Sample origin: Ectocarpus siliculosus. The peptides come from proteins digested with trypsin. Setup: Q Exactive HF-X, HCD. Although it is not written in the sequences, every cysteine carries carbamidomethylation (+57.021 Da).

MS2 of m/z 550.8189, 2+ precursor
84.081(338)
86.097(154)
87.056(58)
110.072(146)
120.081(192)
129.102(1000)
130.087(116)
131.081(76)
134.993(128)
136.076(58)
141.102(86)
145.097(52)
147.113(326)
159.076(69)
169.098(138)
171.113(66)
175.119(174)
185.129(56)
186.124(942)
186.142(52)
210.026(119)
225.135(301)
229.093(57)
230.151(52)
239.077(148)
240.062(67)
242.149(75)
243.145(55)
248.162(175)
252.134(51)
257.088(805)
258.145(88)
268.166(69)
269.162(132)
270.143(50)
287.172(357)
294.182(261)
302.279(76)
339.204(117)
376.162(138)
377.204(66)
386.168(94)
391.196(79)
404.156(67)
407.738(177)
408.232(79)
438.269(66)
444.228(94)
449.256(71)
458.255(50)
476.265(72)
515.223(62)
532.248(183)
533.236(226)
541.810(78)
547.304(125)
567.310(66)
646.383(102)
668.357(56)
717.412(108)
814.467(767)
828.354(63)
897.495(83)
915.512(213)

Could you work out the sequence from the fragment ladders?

Given a precursor m/z of 550.8189 and a charge of 2+, the neutral mass equals 1099.623 Da.

y series, read from the C-terminus, beginning at water plus a proton (19.018):
y1 147.113: +128.095 = K
y2 248.162: +101.049 = T
y3 377.204: +129.042 = E
y4 476.265: +99.061 = V
y5 547.304: +71.039 = A
y6 646.383: +99.079 = V
y7 717.412: +71.029 = A
y8 814.467: +97.055 = P
y9 915.512: +101.045 = T
Whole peptide (MH+) minus the last y ion: 185.12 = a gap that could be G + K

The b ladder begins at 1.007 (a proton) and is read from the N-terminus:
b2 186.124: +185.117 = a gap that could be G + K
b3 287.172: +101.048 = T

What the steps support is <185.117>TPAVAVETK; they leave the rest open.

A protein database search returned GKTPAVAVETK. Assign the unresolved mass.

- GK: calculated 185.116, observed 185.117
Its calculated mass is 1099.624 Da, and the precursor gives 1099.623.

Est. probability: 99%
Marked peaks:
imm(K-NH3) 84.081
y1-H2O 129.102
y1-NH3 130.087
y1 147.113
b2-NH3 169.098
internal AV 171.113
b2 186.124
y2-H2O 230.151
internal AVA 242.149
y2 248.162
internal PAV 268.166
b3-H2O 269.162
b3-NH3 270.143
b3 287.172
internal PAVA 339.204
y3 377.204
y8^2+ 407.738
internal PAVAV 438.269
y9-H2O^2+ 449.256
y9^2+ 458.255
y4 476.265
p-H2O^2+ 541.810
y5 547.304
internal PAVAVE 567.310
y6 646.383
y7 717.412
y8 814.467
y9-H2O 897.495
y9 915.512